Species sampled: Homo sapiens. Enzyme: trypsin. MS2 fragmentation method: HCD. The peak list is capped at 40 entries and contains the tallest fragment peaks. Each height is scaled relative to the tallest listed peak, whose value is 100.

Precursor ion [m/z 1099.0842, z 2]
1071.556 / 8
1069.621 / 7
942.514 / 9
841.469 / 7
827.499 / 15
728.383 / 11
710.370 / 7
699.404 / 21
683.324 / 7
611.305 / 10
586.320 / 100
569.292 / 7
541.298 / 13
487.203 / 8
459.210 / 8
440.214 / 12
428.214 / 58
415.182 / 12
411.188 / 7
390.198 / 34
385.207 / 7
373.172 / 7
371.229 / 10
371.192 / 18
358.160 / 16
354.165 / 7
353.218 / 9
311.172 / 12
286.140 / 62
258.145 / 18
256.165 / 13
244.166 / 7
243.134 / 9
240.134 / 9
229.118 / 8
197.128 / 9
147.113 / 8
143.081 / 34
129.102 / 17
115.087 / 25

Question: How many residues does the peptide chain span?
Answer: Its length is 19 residues.

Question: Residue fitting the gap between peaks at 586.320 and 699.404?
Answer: The step is 113.084; leucine or isoleucine (L/I) has residue mass 113.084 and matches it.

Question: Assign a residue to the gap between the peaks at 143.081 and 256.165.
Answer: Delta = 113.084; match: leucine or isoleucine (L/I) (residue mass 113.084).

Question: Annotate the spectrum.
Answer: 115.087 a1, 129.102 y1-H2O, 143.081 b1, 147.113 y1, 197.128 int. PV, 229.118 int. ID, 243.134 int. LE, 256.165 b2, 258.145 y2-H2O, 286.140 int. IDG, 311.172 int. PVN, 353.218 int. LEK-H2O, 358.160 int. LDE, 371.192 b3, 371.229 int. LEK, 373.172 y3-NH3, 390.198 y3, 415.182 int. DGLE, 428.214 b4, 440.214 int. PVNE, 459.210 int. ETLD, 487.203 int. DELE, 541.298 b5, 569.292 y5-NH3, 586.320 y5, 699.404 y6, 827.499 y7, 1069.621 y9

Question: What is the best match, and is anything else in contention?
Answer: (+43.01)-VIDGLETLDELEKLPVNEK
Certainty: confident
Other possibilities: none

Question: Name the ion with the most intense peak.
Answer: m/z 586.320 represents y5, namely the last 5 residues (PVNEK), charge 1+.